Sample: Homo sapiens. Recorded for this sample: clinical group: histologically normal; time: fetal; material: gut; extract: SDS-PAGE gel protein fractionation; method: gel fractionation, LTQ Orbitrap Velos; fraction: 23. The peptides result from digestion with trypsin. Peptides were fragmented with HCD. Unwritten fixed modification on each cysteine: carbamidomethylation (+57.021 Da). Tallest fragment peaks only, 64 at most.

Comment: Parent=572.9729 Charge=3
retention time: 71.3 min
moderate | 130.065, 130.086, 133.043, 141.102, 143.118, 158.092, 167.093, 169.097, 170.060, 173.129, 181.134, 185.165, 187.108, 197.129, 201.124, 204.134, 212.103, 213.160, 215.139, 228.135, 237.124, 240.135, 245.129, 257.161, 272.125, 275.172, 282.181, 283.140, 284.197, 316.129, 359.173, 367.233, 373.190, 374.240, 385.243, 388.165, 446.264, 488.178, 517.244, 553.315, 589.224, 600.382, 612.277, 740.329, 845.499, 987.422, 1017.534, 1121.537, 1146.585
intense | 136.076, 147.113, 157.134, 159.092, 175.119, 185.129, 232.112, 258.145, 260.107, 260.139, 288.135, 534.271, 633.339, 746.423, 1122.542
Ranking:
1) ALVTWEGDVLVCVQK (99%)
Calculated monoisotopic mass: 1715.8916 Da | Precursor error: +3.0 ppm | Explained intensity: 70% | Protein: Retinol-binding protein 2 (RBP2, P50120) | Protein positions: 85-99 | Taxon: Homo sapiens
Peak identities: 147.11: y1; 275.17: y2; 374.24: y3; 534.27: y4; 633.34: y5; 746.42: y6; 845.50: y7; 1017.53: y9; 1146.59: y10; 185.13: b2; 284.20: b3; 385.24: b4; 130.09: y1-NH3; 257.16: y2-H2O; 258.15: y2-NH3; 517.24: y4-NH3; 367.23: b4-H2O; 553.32: b5-H2O; 157.13: a2; 173.13: int VT-CO; 185.17: int LV-CO; 201.12: int VT; 213.16: int LV; 228.14: int VQ; 232.11: int VC-CO; 260.11: int VC; 260.14: int TW-CO; 272.13: int GDV; 288.14: int TW; 316.13: int WE; 359.17: int VCV; 373.19: int LVC; 388.17: int CVQ; 488.18: int WEGD; 133.04: immonium C(cam); 159.09: immonium W